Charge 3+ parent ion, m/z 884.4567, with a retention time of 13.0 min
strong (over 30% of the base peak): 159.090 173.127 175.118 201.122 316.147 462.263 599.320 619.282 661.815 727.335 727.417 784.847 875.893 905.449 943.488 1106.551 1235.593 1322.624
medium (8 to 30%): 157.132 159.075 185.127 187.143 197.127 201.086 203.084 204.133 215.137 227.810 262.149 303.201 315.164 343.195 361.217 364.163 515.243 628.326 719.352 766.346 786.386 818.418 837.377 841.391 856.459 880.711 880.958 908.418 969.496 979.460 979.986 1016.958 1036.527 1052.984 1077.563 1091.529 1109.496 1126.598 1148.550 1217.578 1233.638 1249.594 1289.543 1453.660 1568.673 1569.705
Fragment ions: y2 +GK = 204.133, y3 +V = 303.201, y7 = 719.352, y8 +V = 818.418, y9 +S = 905.449, y10 +W = 1091.529, y11 +G = 1148.550, y12 +T = 1249.594, b3 +SNI = 315.164, b5 +AE = 515.243, b6 +I = 628.326, b11 = 1126.598, b9-NH3^2 = 462.263, imm W = 159.090
Suggested sequence: SNIAEILKAEGYITGWSVEDATVGK
Assignment confidence: 98%
Modifications: none
Elemental formula: C118H187N29O40
Bonds covered: 12 of 24
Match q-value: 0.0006

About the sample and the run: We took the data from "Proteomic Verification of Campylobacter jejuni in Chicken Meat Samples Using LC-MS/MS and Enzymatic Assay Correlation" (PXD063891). Sample details: material: bacterial colonies isolated from retail chicken meat; medium: selective agar, microaerobic, 37 °C; extract: whole-cell lysate, in-gel trypsin digest. The digesting enzyme was trypsin. Data were collected on Orbitrap Exploris 240.